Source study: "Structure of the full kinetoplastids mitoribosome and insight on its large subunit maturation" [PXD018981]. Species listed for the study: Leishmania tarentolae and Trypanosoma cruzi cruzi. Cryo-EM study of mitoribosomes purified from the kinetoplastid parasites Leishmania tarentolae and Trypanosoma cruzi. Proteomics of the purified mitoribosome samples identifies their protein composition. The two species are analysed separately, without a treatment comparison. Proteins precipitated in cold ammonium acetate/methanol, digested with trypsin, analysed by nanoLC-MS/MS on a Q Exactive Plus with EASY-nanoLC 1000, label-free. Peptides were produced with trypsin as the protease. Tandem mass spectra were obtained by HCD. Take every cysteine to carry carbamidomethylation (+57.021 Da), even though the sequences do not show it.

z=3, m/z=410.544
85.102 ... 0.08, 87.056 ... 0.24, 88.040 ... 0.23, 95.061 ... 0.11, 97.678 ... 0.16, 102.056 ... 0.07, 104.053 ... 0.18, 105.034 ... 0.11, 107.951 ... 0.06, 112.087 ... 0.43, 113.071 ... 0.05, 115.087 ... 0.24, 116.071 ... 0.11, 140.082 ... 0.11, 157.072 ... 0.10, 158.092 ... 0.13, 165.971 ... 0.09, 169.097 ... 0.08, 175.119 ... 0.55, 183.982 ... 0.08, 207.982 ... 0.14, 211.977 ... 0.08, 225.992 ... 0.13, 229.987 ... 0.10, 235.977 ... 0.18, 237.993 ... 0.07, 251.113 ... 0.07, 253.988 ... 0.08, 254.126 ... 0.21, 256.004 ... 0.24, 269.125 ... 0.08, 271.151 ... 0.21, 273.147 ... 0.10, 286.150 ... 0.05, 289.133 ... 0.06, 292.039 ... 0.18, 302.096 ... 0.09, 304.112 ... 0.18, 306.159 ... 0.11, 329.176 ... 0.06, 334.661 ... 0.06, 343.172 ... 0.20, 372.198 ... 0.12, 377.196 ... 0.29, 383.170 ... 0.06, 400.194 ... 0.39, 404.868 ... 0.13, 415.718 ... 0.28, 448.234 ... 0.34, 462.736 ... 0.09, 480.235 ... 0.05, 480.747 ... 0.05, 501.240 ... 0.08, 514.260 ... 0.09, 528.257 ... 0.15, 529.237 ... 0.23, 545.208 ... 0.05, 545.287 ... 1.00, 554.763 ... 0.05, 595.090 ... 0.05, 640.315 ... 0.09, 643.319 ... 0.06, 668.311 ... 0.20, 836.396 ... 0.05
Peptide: NREERPAAMR (0.99)
Modifications: none
Calculated monoisotopic mass: 1228.6095 Da
Bond coverage: 8 of 9
Interpreted peaks:
85.102 ... 0.08 unassigned, 87.056 ... 0.24 a_1, 88.040 ... 0.23 unassigned, 95.061 ... 0.11 unassigned, 97.678 ... 0.16 unassigned, 102.056 ... 0.07 immonium E, 104.053 ... 0.18 immonium M, 105.034 ... 0.11 unassigned, 107.951 ... 0.06 unassigned, 112.087 ... 0.43 immonium R-17, 113.071 ... 0.05 unassigned, 115.087 ... 0.24 unassigned, 116.071 ... 0.11 unassigned, 140.082 ... 0.11 unassigned, 157.072 ... 0.10 unassigned, 158.092 ... 0.13 y_1-17, 165.971 ... 0.09 unassigned, 169.097 ... 0.08 PA internal, 175.119 ... 0.55 y_1, 183.982 ... 0.08 unassigned, 207.982 ... 0.14 unassigned, 211.977 ... 0.08 unassigned, 225.992 ... 0.13 unassigned, 229.987 ... 0.10 unassigned, 235.977 ... 0.18 unassigned, 237.993 ... 0.07 unassigned, 251.113 ... 0.07 unassigned, 253.988 ... 0.08 unassigned, 254.126 ... 0.21 b_2-17, 256.004 ... 0.24 unassigned, 269.125 ... 0.08 unassigned, 271.151 ... 0.21 b_2, 273.147 ... 0.10 y_5^2, 286.150 ... 0.05 RE internal, 289.133 ... 0.06 y_2-17, 292.039 ... 0.18 unassigned, 302.096 ... 0.09 unassigned, 304.112 ... 0.18 unassigned, 306.159 ... 0.11 y_2, 329.176 ... 0.06 unassigned, 334.661 ... 0.06 b_5-17^2, 343.172 ... 0.20 b_5^2, 372.198 ... 0.12 a_3, 377.196 ... 0.29 y_3, 383.170 ... 0.06 b_3-17, 400.194 ... 0.39 b_3, 404.868 ... 0.13 p-17^3, 415.718 ... 0.28 y_7^2, 448.234 ... 0.34 y_4, 462.736 ... 0.09 b_8^2, 480.235 ... 0.05 y_8^2, 480.747 ... 0.05 unassigned, 501.240 ... 0.08 a_4, 514.260 ... 0.09 unassigned, 528.257 ... 0.15 b_9^2, 529.237 ... 0.23 b_4, 545.208 ... 0.05 unassigned, 545.287 ... 1.00 y_5, 554.763 ... 0.05 unassigned, 595.090 ... 0.05 unassigned, 640.315 ... 0.09 unassigned, 643.319 ... 0.06 unassigned, 668.311 ... 0.20 b_5-17, 836.396 ... 0.05 b_7-17